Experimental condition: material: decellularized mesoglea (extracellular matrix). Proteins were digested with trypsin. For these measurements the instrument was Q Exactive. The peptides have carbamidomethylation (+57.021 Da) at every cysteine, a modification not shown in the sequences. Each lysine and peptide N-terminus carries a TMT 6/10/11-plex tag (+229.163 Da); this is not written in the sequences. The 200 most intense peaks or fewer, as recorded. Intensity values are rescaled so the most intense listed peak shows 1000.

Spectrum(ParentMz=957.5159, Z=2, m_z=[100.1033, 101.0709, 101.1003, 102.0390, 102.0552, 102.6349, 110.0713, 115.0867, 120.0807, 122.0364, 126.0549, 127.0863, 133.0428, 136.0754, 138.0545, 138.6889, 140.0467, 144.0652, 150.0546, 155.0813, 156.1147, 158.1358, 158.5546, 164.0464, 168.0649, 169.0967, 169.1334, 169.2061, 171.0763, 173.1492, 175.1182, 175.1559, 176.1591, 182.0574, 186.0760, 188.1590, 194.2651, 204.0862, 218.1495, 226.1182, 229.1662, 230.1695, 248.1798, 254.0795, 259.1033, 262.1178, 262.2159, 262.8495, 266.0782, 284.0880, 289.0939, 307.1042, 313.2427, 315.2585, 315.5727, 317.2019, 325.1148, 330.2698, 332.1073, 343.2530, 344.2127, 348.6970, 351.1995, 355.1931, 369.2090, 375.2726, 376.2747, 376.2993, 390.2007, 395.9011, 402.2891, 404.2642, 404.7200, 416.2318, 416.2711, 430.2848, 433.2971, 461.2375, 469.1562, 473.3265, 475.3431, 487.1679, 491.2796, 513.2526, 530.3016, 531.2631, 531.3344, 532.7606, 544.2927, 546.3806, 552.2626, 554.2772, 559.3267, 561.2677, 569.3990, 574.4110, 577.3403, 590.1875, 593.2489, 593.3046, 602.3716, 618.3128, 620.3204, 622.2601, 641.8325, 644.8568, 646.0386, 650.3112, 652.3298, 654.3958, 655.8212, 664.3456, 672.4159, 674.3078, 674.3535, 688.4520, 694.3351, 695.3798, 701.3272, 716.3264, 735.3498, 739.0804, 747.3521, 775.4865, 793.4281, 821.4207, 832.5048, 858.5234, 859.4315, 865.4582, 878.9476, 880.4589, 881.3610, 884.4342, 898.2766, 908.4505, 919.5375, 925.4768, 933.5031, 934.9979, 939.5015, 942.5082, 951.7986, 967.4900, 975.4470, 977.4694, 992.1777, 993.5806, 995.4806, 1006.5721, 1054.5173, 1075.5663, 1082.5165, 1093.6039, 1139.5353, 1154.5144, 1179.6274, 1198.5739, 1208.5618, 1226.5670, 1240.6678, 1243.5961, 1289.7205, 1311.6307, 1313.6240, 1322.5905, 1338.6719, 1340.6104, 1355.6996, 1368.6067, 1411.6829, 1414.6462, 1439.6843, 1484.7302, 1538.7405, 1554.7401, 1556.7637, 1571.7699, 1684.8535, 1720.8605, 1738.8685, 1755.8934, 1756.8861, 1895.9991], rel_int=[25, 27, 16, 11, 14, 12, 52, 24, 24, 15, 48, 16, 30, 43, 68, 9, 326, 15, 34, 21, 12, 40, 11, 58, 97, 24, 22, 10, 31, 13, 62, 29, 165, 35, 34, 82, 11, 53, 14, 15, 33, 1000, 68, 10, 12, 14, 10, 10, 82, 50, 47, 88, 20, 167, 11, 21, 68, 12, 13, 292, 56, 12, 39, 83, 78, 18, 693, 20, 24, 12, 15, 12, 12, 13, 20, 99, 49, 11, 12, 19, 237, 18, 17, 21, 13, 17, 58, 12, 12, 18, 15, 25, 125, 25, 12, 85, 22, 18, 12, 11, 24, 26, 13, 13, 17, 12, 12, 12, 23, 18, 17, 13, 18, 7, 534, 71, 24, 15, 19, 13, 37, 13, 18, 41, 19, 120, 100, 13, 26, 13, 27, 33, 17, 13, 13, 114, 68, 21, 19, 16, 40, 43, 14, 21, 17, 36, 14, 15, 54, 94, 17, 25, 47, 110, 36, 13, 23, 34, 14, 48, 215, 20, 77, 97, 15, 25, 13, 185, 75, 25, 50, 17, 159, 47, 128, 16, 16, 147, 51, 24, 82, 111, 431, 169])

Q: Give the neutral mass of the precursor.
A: It comes to 1913.017 Da, via (m/z − 1.00728) × 2.

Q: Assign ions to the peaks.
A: y(1)+ +K (376.2747); y(2)+ +V (475.3431); y(3)+ +V (574.4110); y(4)+ +N (688.4520); y(5)+ +S (775.4865); y(6)+ +G (832.5048); y(7)+ +S (919.5375); y(8)+ +S (1006.5721); y(9)+ +S (1093.6039); y(10)+ +F (1240.6678); y(11)+ +D (1355.6996); y(12)+ +E (1484.7302); y(13)+ +S (1571.7699); b(1)+ +L (343.2530); b(2)+ +S (430.2848); b(3)+ +E (559.3267); b(4)+ +D (674.3535); b(5)+ +F (821.4207); b(6)+ +S (908.4505); b(7)+ +S (995.4806); b(8)+ +S (1082.5165); b(9)+ +G (1139.5353); b(10)+ +S (1226.5670); b(11)+ +N (1340.6104); b(12)+ +V (1439.6843); b(13)+ +V (1538.7405); y(11)-NH3+ (1338.6719); y(13)-NH3+ (1554.7401); b(7)-H2O+ (977.4694); b(10)-H2O+ (1208.5618); b(11)-H2O+ (1322.5905); a(1)+ (315.2585); a(2)+ (402.2891); a(3)+ (531.3344); a(5)+ (793.4281); a(6)+ (880.4589); a(7)+ (967.4900); a(8)+ (1054.5173); a(10)+ (1198.5739); a(12)+ (1411.6829); internal GSN (259.1033); internal SED (332.1073); imm E (102.0552); imm F (120.0807); tag ion (230.1695)

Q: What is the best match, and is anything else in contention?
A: LSEDFSSSGSNVVK (99%)

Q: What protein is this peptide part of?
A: Leptin receptor overlapping transcript-like 1 (NEMVEDRAFT_v1g90331, A7RQU5), residues 50 to 63.